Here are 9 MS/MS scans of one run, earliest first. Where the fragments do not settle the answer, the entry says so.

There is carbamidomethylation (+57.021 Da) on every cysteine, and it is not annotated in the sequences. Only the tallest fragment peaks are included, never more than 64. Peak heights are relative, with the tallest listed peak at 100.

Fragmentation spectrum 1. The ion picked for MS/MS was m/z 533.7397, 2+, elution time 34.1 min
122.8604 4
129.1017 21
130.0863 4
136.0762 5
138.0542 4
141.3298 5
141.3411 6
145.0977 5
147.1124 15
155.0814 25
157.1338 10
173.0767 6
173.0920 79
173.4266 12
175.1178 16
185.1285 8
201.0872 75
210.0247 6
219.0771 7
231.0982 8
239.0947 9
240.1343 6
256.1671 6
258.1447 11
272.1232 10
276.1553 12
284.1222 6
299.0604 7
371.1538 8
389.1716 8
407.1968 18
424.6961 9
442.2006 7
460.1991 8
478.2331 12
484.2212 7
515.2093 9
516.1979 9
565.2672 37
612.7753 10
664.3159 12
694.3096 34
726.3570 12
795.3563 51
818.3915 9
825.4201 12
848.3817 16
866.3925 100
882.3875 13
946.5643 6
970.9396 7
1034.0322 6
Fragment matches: no assignments
Candidate sequences: no reliable match
Neutral mass: 1065.465 Da

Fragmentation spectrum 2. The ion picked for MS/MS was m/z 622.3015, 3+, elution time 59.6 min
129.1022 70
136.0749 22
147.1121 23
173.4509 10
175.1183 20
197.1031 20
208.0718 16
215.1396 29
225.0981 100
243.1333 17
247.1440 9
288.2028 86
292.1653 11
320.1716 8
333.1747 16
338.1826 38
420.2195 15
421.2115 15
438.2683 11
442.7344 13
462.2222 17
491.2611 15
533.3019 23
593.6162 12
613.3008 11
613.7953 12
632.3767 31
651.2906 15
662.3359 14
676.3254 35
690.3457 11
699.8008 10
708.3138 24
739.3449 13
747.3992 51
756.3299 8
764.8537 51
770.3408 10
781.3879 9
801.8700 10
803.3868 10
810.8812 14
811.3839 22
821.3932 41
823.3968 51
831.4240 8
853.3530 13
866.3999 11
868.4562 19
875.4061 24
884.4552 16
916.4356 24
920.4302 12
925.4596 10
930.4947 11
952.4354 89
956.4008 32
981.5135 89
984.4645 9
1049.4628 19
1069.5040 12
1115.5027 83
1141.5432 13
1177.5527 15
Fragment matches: no assignments
Candidate sequences: unassigned
Neutral mass: 1863.883 Da
Part of the spectrum fits: SHLLNCCPHDVLSGTR (3+), giving y1 175.12, b2 225.10, b3 338.18, y4 420.22, y5 533.30, y6 632.38, y7 747.40, y8 884.46, y9 981.51, y10 1141.54

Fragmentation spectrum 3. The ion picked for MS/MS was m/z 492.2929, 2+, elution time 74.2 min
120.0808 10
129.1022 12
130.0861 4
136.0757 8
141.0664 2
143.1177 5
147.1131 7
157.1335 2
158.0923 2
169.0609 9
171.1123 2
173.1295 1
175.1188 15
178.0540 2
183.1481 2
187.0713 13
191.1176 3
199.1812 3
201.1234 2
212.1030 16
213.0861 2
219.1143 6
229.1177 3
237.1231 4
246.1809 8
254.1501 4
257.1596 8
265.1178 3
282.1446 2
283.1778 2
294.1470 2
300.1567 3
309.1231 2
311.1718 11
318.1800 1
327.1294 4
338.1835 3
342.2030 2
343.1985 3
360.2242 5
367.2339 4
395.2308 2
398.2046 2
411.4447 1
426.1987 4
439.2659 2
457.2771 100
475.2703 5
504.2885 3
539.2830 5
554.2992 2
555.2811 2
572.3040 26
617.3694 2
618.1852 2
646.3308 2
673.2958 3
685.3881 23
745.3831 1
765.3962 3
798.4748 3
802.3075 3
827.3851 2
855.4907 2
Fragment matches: {"175.12": "y1", "798.47": "y7", "855.49": "y8", "283.18": "b3", "158.09": "y1-NH3"}
Candidate sequences:
  KGPAVWGLR: low, 55%
Neutral mass: 982.571 Da
Apparently also in the isolation window: EGLLDPNVK (2+), giving y1 147.11, b2 187.07, y2 246.18, b3 300.16, y3 360.22, y4 457.28, y5 572.30, y6 685.39

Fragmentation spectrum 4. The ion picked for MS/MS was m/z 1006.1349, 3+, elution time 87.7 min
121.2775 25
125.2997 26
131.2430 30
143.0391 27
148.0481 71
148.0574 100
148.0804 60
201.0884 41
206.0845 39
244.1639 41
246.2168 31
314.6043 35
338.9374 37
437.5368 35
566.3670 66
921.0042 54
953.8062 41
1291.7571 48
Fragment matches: no assignments
Candidate sequences: unknown
Neutral mass: 3015.383 Da

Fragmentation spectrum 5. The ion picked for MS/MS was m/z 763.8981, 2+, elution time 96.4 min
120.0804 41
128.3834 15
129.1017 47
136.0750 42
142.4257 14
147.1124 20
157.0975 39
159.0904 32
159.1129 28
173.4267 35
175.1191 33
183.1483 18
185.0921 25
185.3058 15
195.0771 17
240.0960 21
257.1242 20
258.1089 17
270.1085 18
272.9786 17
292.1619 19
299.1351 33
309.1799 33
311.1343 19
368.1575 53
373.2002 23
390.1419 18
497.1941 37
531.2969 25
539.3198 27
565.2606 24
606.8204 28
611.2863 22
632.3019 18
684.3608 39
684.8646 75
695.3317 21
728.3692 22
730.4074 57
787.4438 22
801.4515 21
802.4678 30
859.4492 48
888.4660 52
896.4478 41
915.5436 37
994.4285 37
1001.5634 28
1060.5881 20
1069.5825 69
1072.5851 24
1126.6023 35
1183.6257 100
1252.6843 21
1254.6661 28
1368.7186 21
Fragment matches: no assignments
Candidate sequences: no confident match
Neutral mass: 1525.782 Da

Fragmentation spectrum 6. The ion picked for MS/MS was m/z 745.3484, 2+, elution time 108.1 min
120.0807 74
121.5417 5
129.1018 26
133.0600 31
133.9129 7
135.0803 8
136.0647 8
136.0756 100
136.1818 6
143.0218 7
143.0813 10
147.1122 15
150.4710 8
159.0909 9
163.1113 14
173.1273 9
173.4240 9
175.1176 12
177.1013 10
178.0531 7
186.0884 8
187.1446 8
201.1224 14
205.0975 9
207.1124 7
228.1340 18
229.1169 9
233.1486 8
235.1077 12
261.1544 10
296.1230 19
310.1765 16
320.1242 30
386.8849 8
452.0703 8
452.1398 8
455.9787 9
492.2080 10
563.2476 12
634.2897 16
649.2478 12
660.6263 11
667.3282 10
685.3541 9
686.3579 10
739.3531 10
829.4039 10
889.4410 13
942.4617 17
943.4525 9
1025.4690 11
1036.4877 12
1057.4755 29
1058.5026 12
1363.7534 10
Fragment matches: {"147.11": "y1", "310.18": "y2", "685.35": "y5", "942.46": "y7", "1057.48": "y8", "205.10": "b2", "320.12": "b3", "129.10": "y1-H2O", "634.29": "y10-H2O²⁺", "177.10": "a2", "201.12": "int DL-CO", "229.12": "int DL", "120.08": "imm F", "136.08": "imm Y"}
Candidate sequences:
  FGDLDEQEFVYK: high, 85%
Elemental formula: C69H96N14O23; Bonds covered: 7 of 11; Neutral mass: 1488.682 Da; Residues the ladder does not order: F1-G2, E6-Q7, E8-V10

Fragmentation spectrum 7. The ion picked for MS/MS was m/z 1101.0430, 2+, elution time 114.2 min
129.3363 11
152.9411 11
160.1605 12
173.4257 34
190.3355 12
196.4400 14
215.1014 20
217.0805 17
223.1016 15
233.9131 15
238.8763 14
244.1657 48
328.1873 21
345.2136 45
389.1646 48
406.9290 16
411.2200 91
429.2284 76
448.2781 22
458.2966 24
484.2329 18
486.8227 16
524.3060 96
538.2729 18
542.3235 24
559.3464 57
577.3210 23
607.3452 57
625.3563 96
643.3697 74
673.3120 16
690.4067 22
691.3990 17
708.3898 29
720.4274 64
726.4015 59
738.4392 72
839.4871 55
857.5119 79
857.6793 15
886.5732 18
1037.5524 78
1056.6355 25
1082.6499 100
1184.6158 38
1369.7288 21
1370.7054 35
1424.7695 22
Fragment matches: no assignments
Candidate sequences: no peptide assigned
Neutral mass: 2200.071 Da

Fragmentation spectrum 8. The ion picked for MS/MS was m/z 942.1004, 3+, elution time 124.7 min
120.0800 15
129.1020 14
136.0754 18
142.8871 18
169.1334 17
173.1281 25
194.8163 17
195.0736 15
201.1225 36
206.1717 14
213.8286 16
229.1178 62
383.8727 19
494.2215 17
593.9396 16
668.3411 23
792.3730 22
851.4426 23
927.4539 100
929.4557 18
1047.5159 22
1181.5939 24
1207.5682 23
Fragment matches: no assignments
Candidate sequences: unknown
Neutral mass: 2823.279 Da

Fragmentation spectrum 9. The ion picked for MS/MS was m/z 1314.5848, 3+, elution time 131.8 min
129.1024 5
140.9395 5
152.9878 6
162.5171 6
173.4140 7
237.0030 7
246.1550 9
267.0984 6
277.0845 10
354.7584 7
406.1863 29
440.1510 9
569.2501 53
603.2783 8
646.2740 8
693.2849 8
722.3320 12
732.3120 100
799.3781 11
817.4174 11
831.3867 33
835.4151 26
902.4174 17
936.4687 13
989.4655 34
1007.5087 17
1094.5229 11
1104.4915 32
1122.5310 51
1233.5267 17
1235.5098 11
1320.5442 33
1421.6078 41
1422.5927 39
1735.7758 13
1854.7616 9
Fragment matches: no assignments
Candidate sequences: no reliable match
Neutral mass: 3940.733 Da

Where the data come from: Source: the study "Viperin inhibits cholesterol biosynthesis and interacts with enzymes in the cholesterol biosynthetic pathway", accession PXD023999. Sample from Homo sapiens. Conditions of this sample: strain: HEK293T; material: cells; genotype: 3x-FLAG empty vector; treatment: anti-FLAG pull-down; extract: anti-FLAG immunoprecipitation. Proteins were digested with trypsin. How were the spectra acquired? On Orbitrap Fusion, using HCD.